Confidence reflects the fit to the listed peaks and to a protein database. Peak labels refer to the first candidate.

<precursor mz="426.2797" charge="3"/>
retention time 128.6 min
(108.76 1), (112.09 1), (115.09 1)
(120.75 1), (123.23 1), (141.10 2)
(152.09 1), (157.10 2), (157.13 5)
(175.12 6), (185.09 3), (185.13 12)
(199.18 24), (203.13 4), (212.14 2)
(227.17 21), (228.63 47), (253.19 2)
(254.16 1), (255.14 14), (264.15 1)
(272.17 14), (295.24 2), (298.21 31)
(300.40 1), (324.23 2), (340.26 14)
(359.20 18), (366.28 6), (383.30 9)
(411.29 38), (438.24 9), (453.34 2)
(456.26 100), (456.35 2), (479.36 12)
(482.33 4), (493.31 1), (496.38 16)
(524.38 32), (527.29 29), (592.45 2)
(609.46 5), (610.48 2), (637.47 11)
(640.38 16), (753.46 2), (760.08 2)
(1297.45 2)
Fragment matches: 175.12: y(1) +R | 272.17: y(2) +P | 359.20: y(3) +S | 456.26: y(4) +P | 228.63: y(4)++ | 527.29: y(5) +A | 264.15: y(5)++ | 640.38: y(6) +L | 753.46: y(7) +L | 227.17: b(2) +LL | 340.26: b(3) +L | 411.29: b(4) +A | 524.38: b(5) +L | 637.47: b(6) +L | 255.14: y(2)-NH3 | 438.24: y(4)-H2O | 199.18: a(2) | 383.30: a(4) | 496.38: a(5) | 157.10: internal-PS-CO | 157.13: internal-LA-CO | 185.09: internal-PS | 185.13: internal-LA | 298.21: internal-LLA | 112.09: imm R-NH3
Putative peptide: LLLALLLAPSPR - 0.90
Calculated mass: 1275.8278 Da
Error: -8.3 ppm
From protein: Proline-, glutamic acid- and leucine-rich protein 1 (Pelp1, Q9DBD5)
Organism: Mus musculus
Order taken from the database: none

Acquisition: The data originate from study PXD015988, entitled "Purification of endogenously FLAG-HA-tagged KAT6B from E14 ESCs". The material is from Mus musculus. Experimental condition: strain: E14 embryonic stem cells; material: nuclear extract; genotype: endogenous N-terminal FLAG-HA-tagged Kat6b; treatment: FLAG affinity purification, bait KAT6B; extract: anti-FLAG pull-down eluate, in-gel trypsin digest. The digestion used trypsin. The instrument was Orbitrap Fusion Lumos, and the fragmentation method was HCD.